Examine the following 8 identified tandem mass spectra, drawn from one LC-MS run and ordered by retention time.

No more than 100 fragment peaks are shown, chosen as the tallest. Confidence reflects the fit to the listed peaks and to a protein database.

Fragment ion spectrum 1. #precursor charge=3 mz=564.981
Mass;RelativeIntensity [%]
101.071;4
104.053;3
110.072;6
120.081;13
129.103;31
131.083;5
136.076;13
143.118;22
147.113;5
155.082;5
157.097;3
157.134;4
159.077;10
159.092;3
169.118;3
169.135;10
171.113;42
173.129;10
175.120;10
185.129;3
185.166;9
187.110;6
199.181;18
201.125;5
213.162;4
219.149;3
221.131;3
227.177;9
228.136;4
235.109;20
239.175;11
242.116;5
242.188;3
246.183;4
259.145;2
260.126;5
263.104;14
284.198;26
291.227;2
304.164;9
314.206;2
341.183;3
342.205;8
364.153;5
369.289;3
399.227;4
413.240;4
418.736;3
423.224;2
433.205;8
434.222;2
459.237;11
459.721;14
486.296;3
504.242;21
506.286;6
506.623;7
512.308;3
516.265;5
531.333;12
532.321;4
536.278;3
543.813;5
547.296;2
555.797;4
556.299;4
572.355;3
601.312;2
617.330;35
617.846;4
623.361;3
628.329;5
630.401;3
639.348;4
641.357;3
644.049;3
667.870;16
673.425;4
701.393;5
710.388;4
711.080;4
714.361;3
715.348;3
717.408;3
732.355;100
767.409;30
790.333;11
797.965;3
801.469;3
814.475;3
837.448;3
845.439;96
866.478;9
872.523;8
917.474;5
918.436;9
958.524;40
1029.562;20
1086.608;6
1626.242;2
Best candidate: TGTVTFDVAQAVKEVK
Est. probability: 90%
Intensity explained: 14%
Peak assignments: 147.11 -> y1, 246.18 -> y2, 673.43 -> y6, 801.47 -> y7, 872.52 -> y8, 486.30 -> y9^2+, 1086.61 -> y10, 543.81 -> y10^2+, 667.87 -> y12^2+, 717.41 -> y13^2+, 159.08 -> b2, 260.13 -> b3, 129.10 -> y1-H2O, 242.12 -> b3-H2O, 341.18 -> b4-H2O, 131.08 -> a2, 101.07 -> immonium Q, 120.08 -> immonium F

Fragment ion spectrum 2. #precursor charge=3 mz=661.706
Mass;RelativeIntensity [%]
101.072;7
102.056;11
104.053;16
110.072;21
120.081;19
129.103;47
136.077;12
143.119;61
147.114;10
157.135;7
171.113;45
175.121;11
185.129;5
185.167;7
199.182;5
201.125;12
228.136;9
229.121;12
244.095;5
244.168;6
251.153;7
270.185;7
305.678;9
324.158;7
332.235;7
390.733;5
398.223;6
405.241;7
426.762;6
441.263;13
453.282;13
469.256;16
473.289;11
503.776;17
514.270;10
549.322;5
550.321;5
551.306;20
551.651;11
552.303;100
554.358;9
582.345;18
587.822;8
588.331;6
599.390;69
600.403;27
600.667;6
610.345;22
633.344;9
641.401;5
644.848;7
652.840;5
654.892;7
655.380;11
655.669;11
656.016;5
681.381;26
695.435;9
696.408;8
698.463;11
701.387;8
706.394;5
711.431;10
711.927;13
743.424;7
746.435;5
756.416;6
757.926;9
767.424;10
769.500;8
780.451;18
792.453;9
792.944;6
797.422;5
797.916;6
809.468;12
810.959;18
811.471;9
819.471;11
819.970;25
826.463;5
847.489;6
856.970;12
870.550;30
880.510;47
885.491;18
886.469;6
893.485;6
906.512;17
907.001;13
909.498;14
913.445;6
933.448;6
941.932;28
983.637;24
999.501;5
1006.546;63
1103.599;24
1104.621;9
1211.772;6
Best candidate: LAFHLLNAPPEVAHNLAR
Est. probability: 99%
Intensity explained: 41%
Peak assignments: 175.12 -> y1, 473.29 -> y4, 610.35 -> y5, 305.68 -> y5^2+, 681.38 -> y6, 780.45 -> y7, 390.73 -> y7^2+, 909.50 -> y8, 1006.55 -> y9, 503.78 -> y9^2+, 1103.60 -> y10, 552.30 -> y10^2+, 587.82 -> y11^2+, 644.85 -> y12^2+, 701.39 -> y13^2+, 757.93 -> y14^2+, 826.46 -> y15^2+, 551.31 -> y15^3+, 185.13 -> b2, 469.26 -> b4, 582.35 -> b5, 695.44 -> b6, 809.47 -> b7, 405.24 -> b7^2+, 880.51 -> b8, 792.45 -> b7-NH3, 157.14 -> a2, 441.26 -> a4, 656.02 -> precursor-NH3^3+, 324.16 -> PPE internal, 398.22 -> FHL internal, 102.06 -> immonium E, 110.07 -> immonium H, 120.08 -> immonium F
Apparently also in the isolation window: AVVEENENILTAVPGIGKK [z=3] - 147.11 -> y1, 171.11 -> b2, 270.19 -> b3, 599.39 -> y6, 698.46 -> y7, 769.50 -> y8, 870.55 -> y9

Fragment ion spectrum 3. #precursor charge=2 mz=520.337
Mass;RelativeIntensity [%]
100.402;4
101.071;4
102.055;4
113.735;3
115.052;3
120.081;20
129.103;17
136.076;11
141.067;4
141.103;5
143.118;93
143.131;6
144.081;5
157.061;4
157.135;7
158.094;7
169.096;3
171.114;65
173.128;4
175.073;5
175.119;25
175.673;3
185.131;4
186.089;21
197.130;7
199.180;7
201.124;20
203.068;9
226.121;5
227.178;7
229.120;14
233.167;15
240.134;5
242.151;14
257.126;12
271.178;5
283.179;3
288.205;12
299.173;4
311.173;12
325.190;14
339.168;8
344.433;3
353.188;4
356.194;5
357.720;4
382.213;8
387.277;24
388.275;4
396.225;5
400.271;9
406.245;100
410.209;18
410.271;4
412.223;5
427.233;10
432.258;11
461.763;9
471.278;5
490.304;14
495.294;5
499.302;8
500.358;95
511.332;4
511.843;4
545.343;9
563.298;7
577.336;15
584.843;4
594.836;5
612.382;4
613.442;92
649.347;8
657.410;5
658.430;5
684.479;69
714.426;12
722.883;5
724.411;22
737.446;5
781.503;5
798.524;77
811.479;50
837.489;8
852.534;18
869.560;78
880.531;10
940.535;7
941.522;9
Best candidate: GLANAILVLR
Est. probability: 99%
Intensity explained: 57%
Peak assignments: 175.12 -> y1, 288.21 -> y2, 387.28 -> y3, 500.36 -> y4, 613.44 -> y5, 684.48 -> y6, 798.52 -> y7, 869.56 -> y8, 171.11 -> b2, 242.15 -> b3, 356.19 -> b4, 427.23 -> b5, 158.09 -> y1-NH3, 271.18 -> y2-NH3, 781.50 -> y7-NH3, 852.53 -> y8-NH3, 339.17 -> b4-NH3, 410.21 -> b5-NH3, 143.12 -> a2, 511.33 -> precursor-H2O^2+, 157.14 -> LA-CO internal, 185.13 -> LA internal, 186.09 -> AN internal, 199.18 -> IL-CO internal, 227.18 -> IL internal, 257.13 -> ANA internal, 299.17 -> LAN internal

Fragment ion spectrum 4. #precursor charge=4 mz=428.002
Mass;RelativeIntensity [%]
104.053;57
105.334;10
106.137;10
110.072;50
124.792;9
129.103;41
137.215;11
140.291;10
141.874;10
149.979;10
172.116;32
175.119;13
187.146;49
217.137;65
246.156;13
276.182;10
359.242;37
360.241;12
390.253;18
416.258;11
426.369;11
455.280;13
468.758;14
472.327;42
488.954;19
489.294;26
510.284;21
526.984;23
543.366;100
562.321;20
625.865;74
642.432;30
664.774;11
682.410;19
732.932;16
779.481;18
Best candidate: MITIKDVEHVALLAR
Est. probability: 99%
Intensity explained: 62%
Peak assignments: 175.12 -> y1, 246.16 -> y2, 359.24 -> y3, 472.33 -> y4, 543.37 -> y5, 642.43 -> y6, 779.48 -> y7, 390.25 -> y7^2+, 625.87 -> y11^2+, 682.41 -> y12^2+, 455.28 -> y12^3+, 732.93 -> y13^2+, 488.95 -> y13^3+, 217.14 -> a2, 104.05 -> immonium M, 110.07 -> immonium H

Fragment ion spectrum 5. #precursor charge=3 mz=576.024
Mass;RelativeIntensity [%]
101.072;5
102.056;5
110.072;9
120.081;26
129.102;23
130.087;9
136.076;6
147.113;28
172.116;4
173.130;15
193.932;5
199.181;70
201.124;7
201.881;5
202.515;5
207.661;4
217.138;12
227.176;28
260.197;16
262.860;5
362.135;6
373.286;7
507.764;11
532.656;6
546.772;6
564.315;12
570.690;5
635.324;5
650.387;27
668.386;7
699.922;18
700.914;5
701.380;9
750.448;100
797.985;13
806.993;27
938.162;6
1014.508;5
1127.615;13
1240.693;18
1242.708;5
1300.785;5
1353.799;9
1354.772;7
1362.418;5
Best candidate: ILTVSEALRQELLIK
Est. probability: 99%
Intensity explained: 68%
Peak assignments: 147.11 -> y1, 260.20 -> y2, 373.29 -> y3, 650.39 -> y11^2+, 699.92 -> y12^2+, 750.45 -> y13^2+, 806.99 -> y14^2+, 227.18 -> b2, 1240.69 -> b11, 129.10 -> y1-H2O, 130.09 -> y1-NH3, 797.99 -> y14-H2O^2+, 668.39 -> b12-H2O^2+, 199.18 -> a2, 173.13 -> TV-CO internal, 201.12 -> TV internal, 101.07 -> immonium Q, 102.06 -> immonium E

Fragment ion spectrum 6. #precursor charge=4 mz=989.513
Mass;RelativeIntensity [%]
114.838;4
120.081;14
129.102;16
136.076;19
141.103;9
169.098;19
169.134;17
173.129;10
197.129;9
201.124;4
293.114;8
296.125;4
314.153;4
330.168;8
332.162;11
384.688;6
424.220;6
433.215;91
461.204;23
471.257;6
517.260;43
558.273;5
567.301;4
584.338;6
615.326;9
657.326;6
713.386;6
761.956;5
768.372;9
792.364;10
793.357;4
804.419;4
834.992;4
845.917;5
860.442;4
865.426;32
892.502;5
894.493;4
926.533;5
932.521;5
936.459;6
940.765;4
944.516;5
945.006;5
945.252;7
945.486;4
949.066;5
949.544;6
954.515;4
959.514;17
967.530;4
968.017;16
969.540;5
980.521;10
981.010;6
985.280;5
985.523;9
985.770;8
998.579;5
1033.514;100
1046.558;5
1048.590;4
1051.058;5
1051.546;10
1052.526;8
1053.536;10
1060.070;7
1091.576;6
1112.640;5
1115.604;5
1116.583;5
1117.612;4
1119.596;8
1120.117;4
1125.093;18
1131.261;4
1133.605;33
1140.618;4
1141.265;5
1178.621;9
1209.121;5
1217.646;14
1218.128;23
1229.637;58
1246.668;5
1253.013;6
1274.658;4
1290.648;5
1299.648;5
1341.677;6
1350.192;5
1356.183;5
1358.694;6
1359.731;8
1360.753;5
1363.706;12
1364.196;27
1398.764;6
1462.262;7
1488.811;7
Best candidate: TPSGKIEFVSSLLEKNGFPSFPAYEPVPAPPEGYFR
Est. probability: 99%
Intensity explained: 67%
Peak assignments: 768.37 -> y6, 384.69 -> y6^2+, 865.43 -> y7, 433.22 -> y7^2+, 936.46 -> y8, 1033.51 -> y9, 517.26 -> y9^2+, 1229.64 -> y11, 615.33 -> y11^2+, 1358.69 -> y12, 471.26 -> b5, 584.34 -> b6, 713.39 -> b7, 860.44 -> b8, 959.51 -> b9, 1046.56 -> b10, 1133.61 -> b11, 567.30 -> b11^2+, 1246.67 -> b12, 1359.73 -> b13, 1488.81 -> b14, 894.49 -> b17^2+, 968.02 -> b18^2+, 1060.07 -> b20^2+, 1217.65 -> b23^2+, 1363.71 -> b25^2+, 558.27 -> y10-NH3^2+, 1051.06 -> b20-H2O^2+, 1051.55 -> b20-NH3^2+, 1125.09 -> b21-NH3^2+, 1209.12 -> b23-NH3^2+, 1290.65 -> b24-NH3^2+, 141.10 -> PA-CO internal, 169.10 -> PA internal, 169.13 -> PV-CO internal, 173.13 -> SL-CO internal, 197.13 -> PV internal, 201.12 -> SL internal, 293.11 -> YE internal, 314.15 -> FPS-H2O internal, 332.16 -> FPS internal, 461.20 -> PAYE internal, 657.33 -> PAYEPV internal, 120.08 -> immonium F, 136.08 -> immonium Y

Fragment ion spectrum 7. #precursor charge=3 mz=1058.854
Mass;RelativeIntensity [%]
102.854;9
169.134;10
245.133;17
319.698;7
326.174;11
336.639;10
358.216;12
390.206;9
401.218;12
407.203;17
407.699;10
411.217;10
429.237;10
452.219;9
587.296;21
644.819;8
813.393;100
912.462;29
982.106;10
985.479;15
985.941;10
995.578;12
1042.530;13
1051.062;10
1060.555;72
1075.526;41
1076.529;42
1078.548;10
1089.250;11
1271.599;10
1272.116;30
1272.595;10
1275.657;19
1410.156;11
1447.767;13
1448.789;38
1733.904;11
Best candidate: LMLFEPEDPDKKPDLMSIYVPEWPER
Est. probability: 90%
Intensity explained: 46%
Peak assignments: 401.22 -> y3, 587.30 -> y4, 813.39 -> y6, 407.20 -> y6^2+, 912.46 -> y7, 1075.53 -> y8, 245.13 -> b2, 358.22 -> b3, 985.48 -> b17-NH3^2+, 326.17 -> PDL internal, 390.21 -> LFE internal, 1076.53 -> y8 13C

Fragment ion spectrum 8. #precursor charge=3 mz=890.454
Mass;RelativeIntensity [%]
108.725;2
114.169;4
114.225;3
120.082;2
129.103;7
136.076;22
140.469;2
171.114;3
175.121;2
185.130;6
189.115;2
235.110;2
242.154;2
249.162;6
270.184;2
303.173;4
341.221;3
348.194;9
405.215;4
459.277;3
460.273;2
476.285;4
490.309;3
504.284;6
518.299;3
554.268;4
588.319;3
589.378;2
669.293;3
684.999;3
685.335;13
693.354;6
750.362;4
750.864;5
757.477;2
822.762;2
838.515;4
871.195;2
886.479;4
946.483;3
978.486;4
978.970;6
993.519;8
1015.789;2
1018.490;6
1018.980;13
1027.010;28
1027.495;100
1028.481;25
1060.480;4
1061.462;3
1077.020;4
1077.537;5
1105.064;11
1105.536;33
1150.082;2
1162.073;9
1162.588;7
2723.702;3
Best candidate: LAYIGVPPIMDDLYDYLEERGAR
Est. probability: 90%
Intensity explained: 17%
Peak assignments: 175.12 -> y1, 303.17 -> y3, 459.28 -> y4, 588.32 -> y5, 993.52 -> y8, 750.36 -> y12^2+, 185.13 -> b2, 348.19 -> b3, 518.30 -> b5, 1018.49 -> y17-NH3^2+, 136.08 -> immonium Y, 750.86 -> y12^2+ 13C

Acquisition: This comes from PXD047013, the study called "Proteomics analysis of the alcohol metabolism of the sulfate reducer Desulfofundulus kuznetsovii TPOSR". Material from Desulfofundulus sp. TPOSR was analysed. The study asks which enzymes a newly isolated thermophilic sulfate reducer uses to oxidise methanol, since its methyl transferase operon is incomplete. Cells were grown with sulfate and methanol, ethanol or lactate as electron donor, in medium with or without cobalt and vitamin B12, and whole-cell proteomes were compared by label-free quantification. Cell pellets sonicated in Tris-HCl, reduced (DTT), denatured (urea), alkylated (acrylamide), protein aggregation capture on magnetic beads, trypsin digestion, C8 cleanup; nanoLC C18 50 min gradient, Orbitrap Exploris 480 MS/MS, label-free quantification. Recorded for this sample: strain: TPOSR (DSM 110707); genome: GCF_011393055.1; material: cells; treatment: lactate (20 mM) as electron donor; time: mid-exponential phase. Digestion was done with trypsin. Precursors were fragmented using HCD; instrument: Orbitrap Exploris 480.